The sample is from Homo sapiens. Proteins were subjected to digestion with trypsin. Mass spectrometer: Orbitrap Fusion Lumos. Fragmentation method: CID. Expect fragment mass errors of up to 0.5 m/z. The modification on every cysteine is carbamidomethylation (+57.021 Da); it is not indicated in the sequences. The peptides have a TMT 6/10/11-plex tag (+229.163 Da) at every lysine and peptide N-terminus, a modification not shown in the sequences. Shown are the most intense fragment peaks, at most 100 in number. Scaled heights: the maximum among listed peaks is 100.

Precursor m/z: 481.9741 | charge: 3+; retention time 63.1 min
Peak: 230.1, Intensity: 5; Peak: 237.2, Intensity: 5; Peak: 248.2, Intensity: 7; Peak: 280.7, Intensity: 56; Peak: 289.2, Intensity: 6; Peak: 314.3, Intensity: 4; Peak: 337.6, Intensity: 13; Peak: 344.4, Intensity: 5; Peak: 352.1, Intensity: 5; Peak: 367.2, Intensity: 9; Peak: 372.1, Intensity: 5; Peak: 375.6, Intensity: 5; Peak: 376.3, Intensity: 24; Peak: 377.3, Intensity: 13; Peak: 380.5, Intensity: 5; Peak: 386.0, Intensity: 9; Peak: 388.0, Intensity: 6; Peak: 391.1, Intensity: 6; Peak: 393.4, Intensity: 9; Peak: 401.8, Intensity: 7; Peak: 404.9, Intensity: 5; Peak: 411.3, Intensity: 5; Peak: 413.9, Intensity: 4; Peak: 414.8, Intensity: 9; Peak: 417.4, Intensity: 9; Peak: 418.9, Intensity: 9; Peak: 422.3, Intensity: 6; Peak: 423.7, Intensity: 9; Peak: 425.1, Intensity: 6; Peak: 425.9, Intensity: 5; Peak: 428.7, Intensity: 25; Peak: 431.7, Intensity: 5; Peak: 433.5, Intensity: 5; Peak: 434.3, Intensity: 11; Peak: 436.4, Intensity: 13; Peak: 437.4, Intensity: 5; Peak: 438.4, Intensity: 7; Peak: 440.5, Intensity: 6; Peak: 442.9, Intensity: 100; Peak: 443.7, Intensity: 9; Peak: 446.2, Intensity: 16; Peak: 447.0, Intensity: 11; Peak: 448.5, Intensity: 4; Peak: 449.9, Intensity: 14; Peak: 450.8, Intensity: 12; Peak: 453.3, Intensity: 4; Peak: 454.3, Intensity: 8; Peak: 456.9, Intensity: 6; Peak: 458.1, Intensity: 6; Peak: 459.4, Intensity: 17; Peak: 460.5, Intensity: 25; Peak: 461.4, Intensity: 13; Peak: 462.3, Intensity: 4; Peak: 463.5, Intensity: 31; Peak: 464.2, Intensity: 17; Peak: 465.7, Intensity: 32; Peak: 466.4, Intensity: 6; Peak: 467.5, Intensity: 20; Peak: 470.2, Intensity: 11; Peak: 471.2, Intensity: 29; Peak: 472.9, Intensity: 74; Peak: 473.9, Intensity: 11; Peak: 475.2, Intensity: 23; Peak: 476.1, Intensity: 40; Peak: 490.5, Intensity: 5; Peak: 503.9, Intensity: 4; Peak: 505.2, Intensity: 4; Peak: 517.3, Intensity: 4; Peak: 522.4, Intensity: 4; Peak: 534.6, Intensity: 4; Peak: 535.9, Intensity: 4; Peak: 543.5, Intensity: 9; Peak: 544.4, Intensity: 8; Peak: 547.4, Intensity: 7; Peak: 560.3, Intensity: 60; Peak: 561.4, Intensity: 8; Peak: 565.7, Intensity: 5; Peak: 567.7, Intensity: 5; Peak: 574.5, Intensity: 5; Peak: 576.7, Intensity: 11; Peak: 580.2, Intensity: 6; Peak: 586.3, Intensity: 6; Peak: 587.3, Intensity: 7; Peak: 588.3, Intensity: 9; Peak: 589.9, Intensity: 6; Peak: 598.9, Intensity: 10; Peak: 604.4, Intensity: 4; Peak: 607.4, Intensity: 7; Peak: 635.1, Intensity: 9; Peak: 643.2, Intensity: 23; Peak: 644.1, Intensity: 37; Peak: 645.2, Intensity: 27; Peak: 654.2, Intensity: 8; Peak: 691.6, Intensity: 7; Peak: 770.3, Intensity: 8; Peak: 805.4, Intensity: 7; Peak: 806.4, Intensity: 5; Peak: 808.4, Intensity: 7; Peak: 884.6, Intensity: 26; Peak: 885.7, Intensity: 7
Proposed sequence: HLPPPLPSK (0.95)
Elemental formula: C63[13C]8H116N14[15N]2O15 | Calculated mass: 1442.9015 Da | Precursor error: -0.7 ppm | Matched intensity: 30% | Backbone bonds with an ion: 5 of 8 | Protein: Dedicator of cytokinesis protein 1 (DOCK1, Q14185) | Protein's organism: Homo sapiens | Precursor neutral mass: 1442.900 Da | Order not fixed by the main ion series: L2-P4, P5-L6
Explained peaks: y3²⁺ (280.7), y4²⁺ or b4²⁺ (337.6), b1 (367.2), y1 (376.3), y5²⁺ (386.0), b6²⁺ (442.9), y2 (463.5), p-H2O³⁺ (476.1), y3 (560.3), y3 isotope (561.4), b6 (884.6), b6 isotope (885.7)